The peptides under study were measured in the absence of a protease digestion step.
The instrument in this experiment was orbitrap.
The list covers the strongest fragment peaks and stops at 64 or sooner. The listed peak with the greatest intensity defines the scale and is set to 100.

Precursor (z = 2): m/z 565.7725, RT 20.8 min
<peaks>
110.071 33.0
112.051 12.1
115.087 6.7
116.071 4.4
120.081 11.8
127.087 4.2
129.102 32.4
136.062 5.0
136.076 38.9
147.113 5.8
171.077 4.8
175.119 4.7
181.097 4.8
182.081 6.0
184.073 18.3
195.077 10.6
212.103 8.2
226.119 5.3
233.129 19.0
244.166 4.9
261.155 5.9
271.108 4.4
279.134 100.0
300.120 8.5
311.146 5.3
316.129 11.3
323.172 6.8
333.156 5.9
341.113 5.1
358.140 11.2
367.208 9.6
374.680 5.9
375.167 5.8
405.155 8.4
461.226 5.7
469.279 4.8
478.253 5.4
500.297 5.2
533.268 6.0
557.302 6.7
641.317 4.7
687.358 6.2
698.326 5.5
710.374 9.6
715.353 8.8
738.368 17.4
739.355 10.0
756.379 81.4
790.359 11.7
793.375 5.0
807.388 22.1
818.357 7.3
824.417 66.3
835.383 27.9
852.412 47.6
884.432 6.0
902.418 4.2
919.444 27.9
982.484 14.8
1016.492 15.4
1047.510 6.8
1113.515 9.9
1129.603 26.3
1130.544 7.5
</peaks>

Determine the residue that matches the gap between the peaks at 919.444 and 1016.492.
Delta = 97.048; match: proline (P) (residue mass 97.053).

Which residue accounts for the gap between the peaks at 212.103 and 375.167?
The spacing of 163.064 matches tyrosine (Y), whose residue mass is 163.063.

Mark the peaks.
y1 +Y 182.08; y2 +P 279.13; y6 756.38; y7 +Y 919.44; y8 +P 1016.49; b2 +NP 212.10; b3 +Y 375.17; b6 +PRS 715.35; b7 +H 852.41; y5-H2O 641.32; y6-H2O 738.37; y6-NH3 739.36; y7-NH3 902.42; b2-NH3 195.08; b3-NH3 358.14; b6-NH3 698.33; b7-NH3 835.38; a6 687.36; a7 824.42; p 1130.54; internal PRSH 478.25; imm. H 110.07; imm. Y 136.08

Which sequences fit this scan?
NPYPRSHPY 99%